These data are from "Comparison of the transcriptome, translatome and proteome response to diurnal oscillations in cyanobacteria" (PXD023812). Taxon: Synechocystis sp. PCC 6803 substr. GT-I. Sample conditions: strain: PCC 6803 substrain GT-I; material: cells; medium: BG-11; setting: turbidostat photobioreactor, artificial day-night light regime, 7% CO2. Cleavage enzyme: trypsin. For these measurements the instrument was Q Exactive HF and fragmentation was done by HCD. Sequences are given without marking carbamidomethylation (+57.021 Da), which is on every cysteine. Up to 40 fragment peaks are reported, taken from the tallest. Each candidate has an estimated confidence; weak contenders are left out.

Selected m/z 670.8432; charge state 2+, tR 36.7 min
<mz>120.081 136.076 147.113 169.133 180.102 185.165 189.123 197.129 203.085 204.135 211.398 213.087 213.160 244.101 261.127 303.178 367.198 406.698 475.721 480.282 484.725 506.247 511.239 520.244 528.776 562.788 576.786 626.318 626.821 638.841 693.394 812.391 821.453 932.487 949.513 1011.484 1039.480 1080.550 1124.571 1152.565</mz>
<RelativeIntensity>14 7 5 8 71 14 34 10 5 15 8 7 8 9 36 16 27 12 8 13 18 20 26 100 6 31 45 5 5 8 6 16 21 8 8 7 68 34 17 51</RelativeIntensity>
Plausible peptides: {"LM(ox)MQGANVIYGK": "strong, 90%"}
Modifications: oxidation on M2
Molecular formula: C58H97N15O17S2
Theoretical neutral mass: 1339.6628 Da
Error: +6.7 ppm
Matched intensity: 24%
Cleavages seen: 8 of 11
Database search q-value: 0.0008
Protein's organism: Synechocystis sp.
Neutral mass: 1339.672 Da
Order taken from the database: L1-M2, G5-A6, N7-V8
Interpreted peaks: {"imm. Y": 136.076, "y1": 147.113, "b2-CH4SO": 197.129, "y2": 204.135, "b2": 261.127, "y3": 367.198, "y4": 480.282, "prec-CH4SO²⁺": 638.841, "y6": 693.394, "y8": 821.453, "y9-NH3": 932.487, "y9": 949.513, "y10": 1080.550}